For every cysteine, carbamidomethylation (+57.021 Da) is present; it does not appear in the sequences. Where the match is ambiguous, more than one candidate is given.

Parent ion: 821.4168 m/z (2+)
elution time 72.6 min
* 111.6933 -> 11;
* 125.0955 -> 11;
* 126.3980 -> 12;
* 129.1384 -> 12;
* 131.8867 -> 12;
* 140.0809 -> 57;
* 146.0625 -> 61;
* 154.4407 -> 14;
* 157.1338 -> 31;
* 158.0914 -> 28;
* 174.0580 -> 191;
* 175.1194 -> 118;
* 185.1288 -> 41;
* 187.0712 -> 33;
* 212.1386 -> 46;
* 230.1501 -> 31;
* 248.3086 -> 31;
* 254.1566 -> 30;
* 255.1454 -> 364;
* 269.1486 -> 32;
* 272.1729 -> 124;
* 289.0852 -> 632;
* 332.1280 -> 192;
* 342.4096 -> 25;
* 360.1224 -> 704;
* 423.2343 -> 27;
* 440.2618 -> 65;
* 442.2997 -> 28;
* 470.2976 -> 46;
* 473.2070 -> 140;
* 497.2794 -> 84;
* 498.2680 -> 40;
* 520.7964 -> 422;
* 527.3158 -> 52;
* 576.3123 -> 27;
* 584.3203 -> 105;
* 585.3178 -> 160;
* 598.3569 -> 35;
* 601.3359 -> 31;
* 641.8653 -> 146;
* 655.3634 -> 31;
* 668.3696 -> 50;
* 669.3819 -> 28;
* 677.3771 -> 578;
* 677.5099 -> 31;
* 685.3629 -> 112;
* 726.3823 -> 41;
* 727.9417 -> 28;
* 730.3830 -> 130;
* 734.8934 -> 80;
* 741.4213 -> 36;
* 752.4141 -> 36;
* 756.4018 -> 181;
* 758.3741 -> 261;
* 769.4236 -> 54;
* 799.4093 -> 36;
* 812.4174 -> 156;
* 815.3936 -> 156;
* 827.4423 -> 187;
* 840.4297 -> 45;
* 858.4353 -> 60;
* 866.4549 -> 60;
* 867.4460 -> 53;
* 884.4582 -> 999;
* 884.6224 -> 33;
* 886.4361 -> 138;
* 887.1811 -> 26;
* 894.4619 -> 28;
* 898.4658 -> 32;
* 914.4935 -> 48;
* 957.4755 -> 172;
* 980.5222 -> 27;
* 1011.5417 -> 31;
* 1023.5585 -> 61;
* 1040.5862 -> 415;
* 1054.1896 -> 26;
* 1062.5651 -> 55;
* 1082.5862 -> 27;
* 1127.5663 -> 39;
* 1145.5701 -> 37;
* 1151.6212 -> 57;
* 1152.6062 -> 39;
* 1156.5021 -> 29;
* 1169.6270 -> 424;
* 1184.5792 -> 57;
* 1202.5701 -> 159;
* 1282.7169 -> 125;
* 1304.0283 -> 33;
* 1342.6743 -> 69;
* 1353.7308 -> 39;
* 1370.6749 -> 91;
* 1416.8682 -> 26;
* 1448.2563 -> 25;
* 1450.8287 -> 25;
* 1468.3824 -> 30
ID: (+42.01)-MDALEKGAVTSGPAPR [0.70]; alternatively (+42.01)-MDALEKGVATSGPAPR [0.25]
Measured neutral mass: 1640.819 Da
Peak annotations for the first candidate: 146.0625 [a1] | 157.1338 [int(AL-CO)] | 158.0914 [y1-NH3] | 174.0580 [b1] | 175.1194 [y1] | 185.1288 [int(AL)] | 187.0712 [int(DA)] | 255.1454 [y2-NH3] | 272.1729 [y2] | 289.0852 [b2] | 332.1280 [a3] | 360.1224 [b3] | 423.2343 [y4-NH3] | 440.2618 [y4] | 473.2070 [b4] | 497.2794 [y5] | 520.7964 [y11++] | 576.3123 [y12-H2O++] | 584.3203 [y6] | 585.3178 [y12++] | 641.8653 [y13++] | 668.3696 [y14-H2O++] | 677.3771 [y14++] | 685.3629 [y7] | 726.3823 [y15-NH3++] | 734.8934 [y15++] | 812.4174 [precursor-H2O++] | 957.4755 [b9] | 1023.5585 [y11-NH3] | 1040.5862 [y11] | 1151.6212 [y12-H2O] | 1152.6062 [y12-NH3] | 1169.6270 [y12] | 1202.5701 [b12] | 1282.7169 [y13] | 1342.6743 [a14] | 1370.6749 [b14]

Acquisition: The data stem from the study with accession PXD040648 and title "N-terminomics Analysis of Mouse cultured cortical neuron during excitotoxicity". The biological source of the sample is Mus musculus. The sample: strain: C57BL/6; material: primary cortical neurons (embryonic, 7 days in vitro); medium: neurobasal medium with B27; extract: N-terminal peptide enrichment (TAILS); fraction: fraction 1. Proteins were subjected to digestion with trypsin. Instrument = LTQ Orbitrap; fragmentation = HCD.